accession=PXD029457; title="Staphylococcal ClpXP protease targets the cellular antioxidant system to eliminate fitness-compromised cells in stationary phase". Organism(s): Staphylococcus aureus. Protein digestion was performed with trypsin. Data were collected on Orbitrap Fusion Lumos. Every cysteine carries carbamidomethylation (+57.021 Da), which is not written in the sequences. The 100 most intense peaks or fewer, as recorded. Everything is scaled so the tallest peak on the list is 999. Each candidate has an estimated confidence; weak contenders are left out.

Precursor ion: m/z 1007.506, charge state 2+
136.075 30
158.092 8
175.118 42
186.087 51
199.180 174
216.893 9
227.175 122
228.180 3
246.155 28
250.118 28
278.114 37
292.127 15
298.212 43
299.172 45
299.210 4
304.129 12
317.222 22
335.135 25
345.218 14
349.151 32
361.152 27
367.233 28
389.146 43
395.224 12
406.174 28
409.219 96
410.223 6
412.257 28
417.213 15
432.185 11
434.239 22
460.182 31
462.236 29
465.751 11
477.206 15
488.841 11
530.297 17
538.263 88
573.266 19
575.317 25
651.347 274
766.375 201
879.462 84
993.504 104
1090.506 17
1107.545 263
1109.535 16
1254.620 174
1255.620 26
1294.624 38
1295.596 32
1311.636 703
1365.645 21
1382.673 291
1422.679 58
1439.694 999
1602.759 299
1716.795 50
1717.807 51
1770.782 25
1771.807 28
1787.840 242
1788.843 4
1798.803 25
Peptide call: IIANYGAGFNNIDIEYAR
P(correct): 0.99
Modified residues: none
Theoretical neutral mass: 2012.9956 Da
Bonds covered: 16 of 17
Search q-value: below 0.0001
Protein's organism: Staphylococcus aureus
Observed mass: 2012.997 Da
Stretches of unproven order: none
Matched peaks: 136.08 (imm. Y), 158.09 (y1-NH3), 175.12 (y1), 186.09 (int(AN)), 199.18 (a2), 227.18 (b2), 228.18 (b2 isotope), 246.16 (y2), 250.12 (int(NY-CO)), 278.11 (int(NY)), 298.21 (b3), 299.17 (int(IAN)), 335.14 (int(NYG)), 349.15 (int(ANY)), 395.22 (b4-NH3), 406.17 (int(ANYG)), 409.22 (y3), 410.22 (y3 isotope), 412.26 (b4), 462.24 (int(IANY)), 538.26 (y4), 575.32 (b5), 651.35 (y5), 766.38 (y6), 879.46 (y7), 993.50 (y8), 1090.51 (y9-NH3), 1107.55 (y9), 1254.62 (y10), 1255.62 (y10 isotope), 1294.62 (y11-NH3), 1311.64 (y11), 1365.65 (y12-NH3), 1382.67 (y12), 1422.68 (y13-NH3), 1439.69 (y13), 1602.76 (y14), 1716.80 (y15), 1717.81 (y15 isotope), 1787.84 (y16), 1788.84 (y16 isotope)